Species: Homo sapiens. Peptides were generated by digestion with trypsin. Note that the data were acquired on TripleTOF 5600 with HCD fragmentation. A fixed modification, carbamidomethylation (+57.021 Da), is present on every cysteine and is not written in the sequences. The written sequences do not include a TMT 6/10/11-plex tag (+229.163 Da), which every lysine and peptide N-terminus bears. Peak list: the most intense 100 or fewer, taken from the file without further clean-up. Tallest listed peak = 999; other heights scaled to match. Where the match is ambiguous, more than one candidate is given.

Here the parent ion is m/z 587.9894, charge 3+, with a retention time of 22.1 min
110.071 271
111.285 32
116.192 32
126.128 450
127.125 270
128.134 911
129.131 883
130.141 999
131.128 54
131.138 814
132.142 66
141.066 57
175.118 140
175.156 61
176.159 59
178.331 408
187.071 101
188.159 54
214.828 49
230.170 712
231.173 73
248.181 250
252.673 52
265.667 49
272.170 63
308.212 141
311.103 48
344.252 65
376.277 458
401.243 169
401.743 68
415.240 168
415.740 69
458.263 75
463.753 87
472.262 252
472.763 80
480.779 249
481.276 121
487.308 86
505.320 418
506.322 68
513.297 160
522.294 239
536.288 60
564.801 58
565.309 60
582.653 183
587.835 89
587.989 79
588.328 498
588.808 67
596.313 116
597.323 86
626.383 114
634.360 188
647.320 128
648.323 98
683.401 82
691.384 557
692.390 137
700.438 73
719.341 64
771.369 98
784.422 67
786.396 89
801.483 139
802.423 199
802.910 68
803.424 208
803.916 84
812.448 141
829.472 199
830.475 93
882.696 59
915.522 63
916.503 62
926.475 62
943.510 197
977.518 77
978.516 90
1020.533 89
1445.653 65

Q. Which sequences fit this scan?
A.
1. RGSIGENQGEEK (confidence 0.99)

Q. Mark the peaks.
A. 130.14 = tag reporter, 128.13 = tag reporter, 129.13 = tag reporter, 131.14 = tag reporter, 230.17 = whole tag, 691.38 = y4, 376.28 = y1, 126.13 = tag reporter, 505.32 = y2, 127.13 = tag reporter, 472.26 = b7++, 802.42 = y5-NH3, 829.47 = b6, 943.51 = b7, 634.36 = y3, 415.24 = b6++, 513.30 = b3-NH3, 812.45 = b6-NH3, 801.48 = a6, 692.39 = y4 M+1, 626.38 = b4-NH3, 187.07 = int GE, 830.48 = b6 M+1, 463.75 = b7-NH3++, 487.31 = y2-H2O, 683.40 = b5-NH3, 472.76 = b7++ M+1, 587.99 = prec+++, 700.44 = b5, 231.17 = whole tag M+1, 415.74 = b6++ M+1, 506.32 = y2 M+1, 132.14 = tag reporter M+1, 915.52 = a7, 536.29 = b8++, 564.80 = b9++, 265.67 = b3++

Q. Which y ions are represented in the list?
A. y1, y2, y3 and y4.